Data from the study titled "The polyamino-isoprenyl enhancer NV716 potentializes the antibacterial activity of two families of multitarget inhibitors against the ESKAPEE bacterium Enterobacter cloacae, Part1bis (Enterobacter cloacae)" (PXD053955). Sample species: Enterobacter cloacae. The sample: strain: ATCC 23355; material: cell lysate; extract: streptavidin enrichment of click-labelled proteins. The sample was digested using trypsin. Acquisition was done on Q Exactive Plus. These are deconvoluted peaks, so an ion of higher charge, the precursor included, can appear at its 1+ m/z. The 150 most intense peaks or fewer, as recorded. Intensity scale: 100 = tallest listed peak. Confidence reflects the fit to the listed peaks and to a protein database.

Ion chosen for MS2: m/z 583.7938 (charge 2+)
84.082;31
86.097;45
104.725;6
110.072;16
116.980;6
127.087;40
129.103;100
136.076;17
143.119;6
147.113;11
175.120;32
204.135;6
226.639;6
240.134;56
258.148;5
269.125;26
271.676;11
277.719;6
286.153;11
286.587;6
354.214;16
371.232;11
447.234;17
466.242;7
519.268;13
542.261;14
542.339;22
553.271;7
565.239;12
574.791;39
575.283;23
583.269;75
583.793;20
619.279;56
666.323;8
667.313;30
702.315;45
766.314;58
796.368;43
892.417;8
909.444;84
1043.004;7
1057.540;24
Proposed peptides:
1. EKLENSYQR (99%)
Modified residues: none | Formula: C49H79N15O18 | Monoisotopic mass: 1165.5728 Da | Source protein: Uncharacterized protein (HWQ14_14500, A0A7H8UG22) | Species: Enterobacter cloacae | Order not fixed by the main ion series: Y7-Q8
Peaks accounted for:
84.082	imm. K-17
86.097	imm. L/I
136.076	imm. Y
175.120	y1
240.134	b2-18
258.148	b2
286.153	y2-17
371.232	b3
466.242	y3
519.268	y8^2
553.271	y4
574.791	parent-18^2
575.283	parent-17^2
583.793	parent^2
667.313	y5
796.368	y6
892.417	y7-17
909.444	y7